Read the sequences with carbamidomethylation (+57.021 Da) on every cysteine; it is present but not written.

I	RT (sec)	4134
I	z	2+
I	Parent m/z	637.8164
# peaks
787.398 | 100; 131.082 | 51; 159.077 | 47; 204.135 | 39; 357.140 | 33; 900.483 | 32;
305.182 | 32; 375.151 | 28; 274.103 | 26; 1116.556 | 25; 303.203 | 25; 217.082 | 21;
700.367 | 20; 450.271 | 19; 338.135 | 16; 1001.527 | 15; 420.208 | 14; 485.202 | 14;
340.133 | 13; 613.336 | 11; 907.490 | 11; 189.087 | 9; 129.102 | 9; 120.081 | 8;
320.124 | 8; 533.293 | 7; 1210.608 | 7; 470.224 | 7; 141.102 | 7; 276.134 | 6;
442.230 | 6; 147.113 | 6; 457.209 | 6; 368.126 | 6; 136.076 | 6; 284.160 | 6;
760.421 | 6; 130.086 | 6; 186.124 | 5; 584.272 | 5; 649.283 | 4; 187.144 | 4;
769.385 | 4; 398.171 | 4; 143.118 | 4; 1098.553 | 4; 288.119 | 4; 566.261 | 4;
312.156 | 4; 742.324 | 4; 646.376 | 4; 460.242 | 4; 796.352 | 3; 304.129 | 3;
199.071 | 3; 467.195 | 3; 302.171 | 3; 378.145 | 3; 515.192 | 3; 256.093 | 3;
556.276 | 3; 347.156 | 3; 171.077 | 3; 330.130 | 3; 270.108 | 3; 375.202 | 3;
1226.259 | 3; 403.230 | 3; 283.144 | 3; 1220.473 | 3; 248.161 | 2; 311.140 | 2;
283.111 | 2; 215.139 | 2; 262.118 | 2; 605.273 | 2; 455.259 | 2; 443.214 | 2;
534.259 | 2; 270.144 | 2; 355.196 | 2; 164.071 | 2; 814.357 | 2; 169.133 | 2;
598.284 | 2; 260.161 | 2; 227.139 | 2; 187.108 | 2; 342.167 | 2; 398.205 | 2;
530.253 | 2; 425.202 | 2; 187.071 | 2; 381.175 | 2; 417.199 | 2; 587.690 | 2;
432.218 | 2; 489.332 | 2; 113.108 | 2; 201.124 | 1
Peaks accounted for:
y1 +K: 147.113
y2 +G: 204.135
y3 +V: 303.203
y4 +F: 450.271
y5 +Y: 613.336
y6 +S: 700.367
y7 +S: 787.398
y8 +I: 900.483
y9 +T: 1001.527
y10 +D: 1116.556
b2 +SA: 159.077
b3 +D: 274.103
b4 +T: 375.151
y1-H2O: 129.102
y1-NH3: 130.086
y2-H2O: 186.124
y2-NH3: 187.108
y7-H2O: 769.385
y8-NH3²⁺: 442.230
y10-H2O: 1098.553
b3-H2O: 256.093
b4-H2O: 357.140
b5-H2O: 470.224
a2: 131.082
a4: 347.156
internal AD: 187.071
internal TI-CO: 187.144
internal DT-CO: 189.087
internal DT-H2O: 199.071
internal IS: 201.124
internal TI: 215.139
internal DT: 217.082
internal ADT-H2O: 270.108
internal YF-CO: 283.144
internal TIS-H2O: 284.160
internal ADT: 288.119
internal TIS: 302.171
internal YF: 311.140
internal SSY-H2O: 320.124
internal SSY: 338.135
internal SYF: 398.171
internal DTIS: 417.199
internal SSYF: 485.202
F immonium: 120.081
Y immonium: 136.076
Likeliest peptide: SADTISSYFVGK
Confidence: 0.99
Also possible: none
Calculated mass: 1273.6190 Da
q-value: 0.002
Measured neutral mass: 1273.618 Da
Stretches of unproven order: S1-A2

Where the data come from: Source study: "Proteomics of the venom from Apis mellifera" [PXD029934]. Species of origin: Apis mellifera. Recorded for this sample: material: crude venom. Protease used: trypsin. These spectra were measured on Q Exactive HF-X.